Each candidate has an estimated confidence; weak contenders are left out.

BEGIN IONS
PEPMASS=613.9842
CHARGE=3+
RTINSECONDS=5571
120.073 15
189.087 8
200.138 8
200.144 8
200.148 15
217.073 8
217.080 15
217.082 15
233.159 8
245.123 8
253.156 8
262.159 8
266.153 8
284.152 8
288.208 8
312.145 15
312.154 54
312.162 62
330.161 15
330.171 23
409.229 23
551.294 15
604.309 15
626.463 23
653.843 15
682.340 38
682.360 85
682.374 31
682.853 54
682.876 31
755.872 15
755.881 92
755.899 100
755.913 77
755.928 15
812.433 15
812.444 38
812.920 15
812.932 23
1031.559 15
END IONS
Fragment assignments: 551.29 [y(5)+]; 604.31 [y(10)++]; 653.84 [y(11)++ +V]; 682.36 [y(12)++ +G]; 755.88 [y(13)++ +F]; 812.43 [y(14)++ +I]; 217.08 [b(2)+ +DT]; 330.17 [b(3)+ +I]; 1031.56 [b(9)+]; 245.12 [y(2)-NH3+]; 312.15 [b(3)-H2O+]; 189.09 [a(2)+]; 812.93 [y(14)++ isotope]
Peptide call: DTIFGVLREEEAAFSR, 90%
Modified residues: none | Mass error: +7.9 ppm | Share of listed intensity explained: 37% | Bonds covered: 7 of 15 | Protein: Alanine--tRNA ligase (CHLRE_02g143200v5, A0A2K3E3Y9)

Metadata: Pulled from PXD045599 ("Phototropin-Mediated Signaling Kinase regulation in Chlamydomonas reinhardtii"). Source species: Chlamydomonas reinhardtii. The sample was digested using trypsin. MS/MS acquired on TripleTOF 5600.